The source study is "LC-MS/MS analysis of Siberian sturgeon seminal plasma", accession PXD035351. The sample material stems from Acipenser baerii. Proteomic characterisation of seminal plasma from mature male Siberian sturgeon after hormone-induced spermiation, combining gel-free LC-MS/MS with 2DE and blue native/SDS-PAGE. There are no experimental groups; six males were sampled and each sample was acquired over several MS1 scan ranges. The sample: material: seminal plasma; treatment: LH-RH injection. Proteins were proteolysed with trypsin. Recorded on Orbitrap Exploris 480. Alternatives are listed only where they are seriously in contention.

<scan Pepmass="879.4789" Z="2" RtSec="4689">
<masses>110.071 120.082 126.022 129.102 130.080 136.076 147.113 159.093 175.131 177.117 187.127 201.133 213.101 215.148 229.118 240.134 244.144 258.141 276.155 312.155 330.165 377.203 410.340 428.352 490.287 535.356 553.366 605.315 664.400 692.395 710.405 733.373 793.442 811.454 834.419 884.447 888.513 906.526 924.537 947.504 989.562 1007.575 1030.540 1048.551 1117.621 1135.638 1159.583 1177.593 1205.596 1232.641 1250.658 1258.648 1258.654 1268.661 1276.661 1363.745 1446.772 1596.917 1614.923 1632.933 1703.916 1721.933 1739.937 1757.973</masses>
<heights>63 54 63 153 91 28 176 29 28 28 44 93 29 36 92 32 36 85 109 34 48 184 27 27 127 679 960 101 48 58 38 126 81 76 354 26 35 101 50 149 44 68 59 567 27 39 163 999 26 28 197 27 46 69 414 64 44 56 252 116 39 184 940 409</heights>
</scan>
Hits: {"ELGKRQAEIENLTEK": "good"}
PTMs: none
Elemental formula: C74H128N22O27
Calculated monoisotopic mass: 1756.9319 Da
Explained intensity: 13%
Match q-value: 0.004
Peak identities:
147.113: y1
276.155: y2
377.203: y3
490.287: y4
733.373: y6
1268.661: b11
129.102: y1-H2O
1250.658: b11-H2O
1363.745: b12-H2O